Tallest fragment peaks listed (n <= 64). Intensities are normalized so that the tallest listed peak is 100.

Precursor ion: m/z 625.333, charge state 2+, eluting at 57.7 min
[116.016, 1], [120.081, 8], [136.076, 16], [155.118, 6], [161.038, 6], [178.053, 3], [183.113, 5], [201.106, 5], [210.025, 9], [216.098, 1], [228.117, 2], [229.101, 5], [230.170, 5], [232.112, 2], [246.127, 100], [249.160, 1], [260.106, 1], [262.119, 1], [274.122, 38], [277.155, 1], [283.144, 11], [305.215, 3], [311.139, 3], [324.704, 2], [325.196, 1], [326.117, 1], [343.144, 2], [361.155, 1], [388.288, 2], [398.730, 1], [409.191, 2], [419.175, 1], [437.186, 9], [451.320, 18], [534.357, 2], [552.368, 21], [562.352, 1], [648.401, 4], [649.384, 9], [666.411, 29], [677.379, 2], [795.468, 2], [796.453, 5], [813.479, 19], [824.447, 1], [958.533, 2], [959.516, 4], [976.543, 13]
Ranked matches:
- C[+57.0215]IYFNTK[+304.2071]	confident
Modified residues: carbamidomethylation on C1 and a TMTpro tag on K7
Chemical formula: C51[13C]7H89N11[15N]2O15S
Monoisotopic mass: 1248.6497 Da
Cleavages seen: 5 of 6
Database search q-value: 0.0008
Protein: Flavin-containing monooxygenase 1 (Fmo1, P50285)
Species: Mus musculus
Measured neutral mass: 1248.651 Da
Order not shown by the fragments: C1-I2
Fragment ions:
- immonium F, 120.08
- immonium Y, 136.08
- internal NT, 216.10
- a2+, 246.13
- internal IY-CO, 249.16
- internal FN, 262.12
- b2+, 274.12
- internal IY, 277.16
- internal YF-CO, 283.14
- tag ion, 305.22
- internal YF, 311.14
- y4-NH3++, 398.73
- a3+, 409.19
- b3-H2O+, 419.18
- b3+, 437.19
- y1+, 451.32
- y2-H2O+, 534.36
- y2+, 552.37
- y3-H2O+, 648.40
- y3-NH3+, 649.38
- y3+, 666.41
- y4-H2O+, 795.47
- y4-NH3+, 796.45
- y4+, 813.48
- y5-H2O+, 958.53
- y5-NH3+, 959.52
- y5+, 976.54

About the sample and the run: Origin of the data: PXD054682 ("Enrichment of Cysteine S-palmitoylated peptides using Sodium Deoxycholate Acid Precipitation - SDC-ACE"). Species in the dataset: Acyrthosiphon pisum and Mus musculus. Sample conditions: material: tissue membrane protein fraction (pooled TMT mix of six tissues); tmt channels: kidney, heart, brain, liver, brown adipose tissue, white adipose tissue (2 replicates each), tissue mixture; extract: SDC-ACE enriched de-palmitoylated peptides; method: TMTpro labelling, high pH RP fractionation, Orbitrap Exploris 480, HCD; fraction: high pH fraction 04. Protein cleavage by trypsin. Ion dissociation was performed by HCD.